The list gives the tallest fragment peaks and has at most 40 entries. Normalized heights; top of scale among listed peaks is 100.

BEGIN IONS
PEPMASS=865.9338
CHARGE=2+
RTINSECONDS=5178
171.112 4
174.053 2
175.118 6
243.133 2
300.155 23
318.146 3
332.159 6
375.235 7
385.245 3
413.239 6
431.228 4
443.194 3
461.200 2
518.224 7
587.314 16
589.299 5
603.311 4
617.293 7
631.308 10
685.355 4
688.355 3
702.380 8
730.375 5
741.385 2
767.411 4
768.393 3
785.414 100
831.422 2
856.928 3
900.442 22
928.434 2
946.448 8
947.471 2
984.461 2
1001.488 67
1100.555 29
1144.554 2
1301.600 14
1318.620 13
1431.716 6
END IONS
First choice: LGELW[+31.9898]VTDPTPDSLR (prob. 90%)
PTMs: dioxidation on W5
Elemental formula: C76H119N19O27
Monoisotopic mass: 1729.8523 Da
Explained intensity: 94%
Observed mass: 1729.853 Da
Ion assignments:
ion	m/z
b2	171.112
y1	175.118
int(EL)	243.133
b3	300.155
int(W[+31.9898]V)	318.146
int(LW[+31.9898])	332.159
y3	375.235
a4	385.245
b4	413.239
int(LW[+31.9898]V)	431.228
int(ELW[+31.9898]-H2O)	443.194
int(ELW[+31.9898])	461.200
int(GELW[+31.9898])	518.224
y5	587.314
a5	603.311
b5	631.308
y6	688.355
a6	702.380
b6	730.375
y7-NH3	768.393
y7	785.414
b7	831.422
parent-H2O 2+	856.928
y8	900.442
b8-H2O	928.434
b8	946.448
y9-NH3	984.461
y9	1001.488
y10	1100.555
b10	1144.554
y11-NH3	1301.600
y11	1318.620
y12	1431.716

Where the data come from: The sample is from Sus scrofa. The sample: material: small intestinal submucosa; treatment: decellularized (commercial). Proteins were subjected to digestion with trypsin. Data acquired on Orbitrap Fusion.